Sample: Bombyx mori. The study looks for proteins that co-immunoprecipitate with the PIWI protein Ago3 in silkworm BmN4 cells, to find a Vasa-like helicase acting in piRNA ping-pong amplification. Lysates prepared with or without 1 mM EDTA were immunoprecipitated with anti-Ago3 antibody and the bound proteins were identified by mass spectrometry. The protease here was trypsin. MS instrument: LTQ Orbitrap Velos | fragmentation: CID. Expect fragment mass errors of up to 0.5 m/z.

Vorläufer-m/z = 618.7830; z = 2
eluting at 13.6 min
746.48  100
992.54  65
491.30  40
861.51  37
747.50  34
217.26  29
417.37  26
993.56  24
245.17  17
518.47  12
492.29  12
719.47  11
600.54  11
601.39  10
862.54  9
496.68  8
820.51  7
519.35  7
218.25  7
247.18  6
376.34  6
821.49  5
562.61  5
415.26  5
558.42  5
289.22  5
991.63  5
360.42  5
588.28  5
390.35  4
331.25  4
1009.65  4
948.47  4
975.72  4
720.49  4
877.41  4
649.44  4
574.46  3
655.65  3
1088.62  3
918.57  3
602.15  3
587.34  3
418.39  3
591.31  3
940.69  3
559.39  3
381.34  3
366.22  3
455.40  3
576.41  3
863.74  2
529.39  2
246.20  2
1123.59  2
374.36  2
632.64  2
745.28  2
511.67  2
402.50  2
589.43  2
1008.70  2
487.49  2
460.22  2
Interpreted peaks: 289.22: y2 +NR | 360.42: y3 +A | 417.37: y4 +G | 518.47: y5 +T | 649.44: y6 +M | 746.48: y7 +P | 861.51: y8 +D | 992.54: y9 +M | 496.68: y9^2 | 1123.59: y10 +M | 245.17: b2 +LM | 376.34: b3 +M | 491.30: b4 +D | 588.28: b5 +P | 719.47: b6 +M | 820.51: b7 +T | 877.41: b8 +G | 948.47: b9 +A | 217.26: a2 | 418.39: y4+i | 492.29: b4+i | 589.43: b5+i | 720.49: b6+i | 747.50: y7+i | 862.54: y8+i | 993.56: y9+i
Ranked matches:
1. LMMDPMTGANR (0.99)
Mods: none | Elemental formula: C49H85N15O16S3 | Precursor mass error: +4.3 ppm | Bond coverage: 9 of 10 | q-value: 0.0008 | Stretches of unproven order: N10-R11